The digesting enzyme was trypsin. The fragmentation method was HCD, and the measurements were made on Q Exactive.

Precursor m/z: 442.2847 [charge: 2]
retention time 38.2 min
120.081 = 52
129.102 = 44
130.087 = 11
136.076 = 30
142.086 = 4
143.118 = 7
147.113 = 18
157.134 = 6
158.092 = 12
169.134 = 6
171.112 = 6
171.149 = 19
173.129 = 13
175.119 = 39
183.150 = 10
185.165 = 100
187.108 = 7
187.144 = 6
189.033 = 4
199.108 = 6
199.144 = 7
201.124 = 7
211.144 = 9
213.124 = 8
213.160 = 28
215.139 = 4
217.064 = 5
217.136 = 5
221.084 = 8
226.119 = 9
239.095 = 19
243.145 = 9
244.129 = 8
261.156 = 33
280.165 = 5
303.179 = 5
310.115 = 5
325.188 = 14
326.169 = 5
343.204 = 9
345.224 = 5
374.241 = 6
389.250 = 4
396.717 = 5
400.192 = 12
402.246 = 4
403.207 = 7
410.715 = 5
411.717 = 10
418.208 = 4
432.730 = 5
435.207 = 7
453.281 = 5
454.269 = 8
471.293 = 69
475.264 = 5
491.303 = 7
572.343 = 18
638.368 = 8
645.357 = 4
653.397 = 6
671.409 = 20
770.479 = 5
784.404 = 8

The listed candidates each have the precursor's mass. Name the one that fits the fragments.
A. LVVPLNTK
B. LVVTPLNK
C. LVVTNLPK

Choice B (LVVTPLNK). b and y ions with a match: 5 for A, 8 for B and 6 for C.

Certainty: 99%
Identified fragments:
- a2, 185.165
- y4, 471.293
- y1-H2O, 129.102
- y2, 261.156
- b2, 213.160
- y6, 671.409
- y1, 147.113
- y5, 572.343
- int. PLN, 325.188
- y1-NH3, 130.087
- y2-H2O, 243.145
- y2-NH3, 244.129
- y4-NH3, 454.269
- y3, 374.241
- y6-H2O, 653.397
- y7, 770.479
- y4-H2O, 453.281